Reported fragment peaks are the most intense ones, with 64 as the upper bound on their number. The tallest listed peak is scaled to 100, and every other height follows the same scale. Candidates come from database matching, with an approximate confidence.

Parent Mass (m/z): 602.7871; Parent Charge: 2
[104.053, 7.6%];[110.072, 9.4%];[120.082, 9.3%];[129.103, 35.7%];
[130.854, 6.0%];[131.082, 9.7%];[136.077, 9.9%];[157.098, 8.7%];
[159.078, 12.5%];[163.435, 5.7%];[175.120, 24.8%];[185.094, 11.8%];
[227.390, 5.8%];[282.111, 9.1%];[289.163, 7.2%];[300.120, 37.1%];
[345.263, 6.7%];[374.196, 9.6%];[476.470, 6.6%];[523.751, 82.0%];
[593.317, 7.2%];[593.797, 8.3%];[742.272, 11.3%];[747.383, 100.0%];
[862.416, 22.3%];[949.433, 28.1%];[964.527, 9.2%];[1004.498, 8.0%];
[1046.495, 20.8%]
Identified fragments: 120.082 F immonium, 131.082 a2, 157.098 internal PS-CO, 159.078 b2, 175.120 y1, 185.094 internal PS, 282.111 internal PSD-H2O, 300.120 internal PSD, 374.196 y6++, 523.751 y9++, 747.383 y6, 862.416 y7, 949.433 y8, 1046.495 y9
Candidate sequences:
- GTPSDPQEAFR	0.99
Formula: C51H77N15O19
Calculated mass: 1203.5520 Da
Source protein: Sel1 repeat family protein (C3Y92_04475, A0A4P6HIA4)
Precursor neutral mass: 1203.560 Da
Order not fixed by the main ion series: G1-T2, P6-F10

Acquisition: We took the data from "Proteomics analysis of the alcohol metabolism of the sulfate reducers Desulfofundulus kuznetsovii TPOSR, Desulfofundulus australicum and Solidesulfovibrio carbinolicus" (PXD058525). Recorded for this sample: material: cells; genotype: wild type; treatment: electron donor: ethanol; dose: 20 mM; medium: sulfate basal medium with cobalt and vitamin B12; time: mid-exponential phase. The digestion used trypsin. Spectra from Orbitrap Exploris 480, fragmentation method HCD.